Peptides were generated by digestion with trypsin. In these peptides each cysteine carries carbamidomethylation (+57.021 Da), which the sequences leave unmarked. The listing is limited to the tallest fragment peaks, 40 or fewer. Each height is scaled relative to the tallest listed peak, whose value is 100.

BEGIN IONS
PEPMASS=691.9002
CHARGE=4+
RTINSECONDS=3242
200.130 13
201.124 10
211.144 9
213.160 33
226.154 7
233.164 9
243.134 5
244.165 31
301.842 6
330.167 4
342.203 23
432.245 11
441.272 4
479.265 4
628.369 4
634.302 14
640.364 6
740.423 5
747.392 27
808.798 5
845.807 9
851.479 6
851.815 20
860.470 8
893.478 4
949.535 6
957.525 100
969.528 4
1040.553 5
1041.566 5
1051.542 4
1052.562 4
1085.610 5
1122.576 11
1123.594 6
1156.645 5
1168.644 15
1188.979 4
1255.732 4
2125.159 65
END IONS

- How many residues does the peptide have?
  Length: 26 residues.

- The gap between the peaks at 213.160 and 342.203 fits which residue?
  A gap of 129.043 fits glutamate (E), residue mass 129.043.

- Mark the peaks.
  244.165  y2 +PK
432.245  y4 +ST
634.302  y6 +SD
747.392  y7 +I
860.470  y8 +I
957.525  y9 +P
479.265  y9^2
1085.610  y10 +K
1156.645  y11 +A
1255.732  y12 +V
628.369  y12^2
2125.159  y20
851.479  y24^3
213.160  b2 +VI
342.203  b3 +E
441.272  b4 +V
226.154  y2-H2O
201.124  int(VT)
211.144  int(PI)
243.134  int(IE)
330.167  int(VTE)
640.364  int(PVTDKV)

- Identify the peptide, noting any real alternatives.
  1. VIEVAKPVTDKVTEVAKPIISDSTPK - 0.99

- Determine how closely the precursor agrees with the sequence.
  Computed m/z 691.8981, giving +3.0 ppm error.

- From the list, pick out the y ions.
  y2, y4, y6, y7, y8, y9, y10, y11, y12, y20 and y24.

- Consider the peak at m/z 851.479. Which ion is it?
  m/z 851.479 is identified as y24^3, representing the last 24 residues (EVAKPVTDKVTEVAKPIISDSTPK), charge 3+.

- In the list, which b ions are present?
  b2, b3 and b4.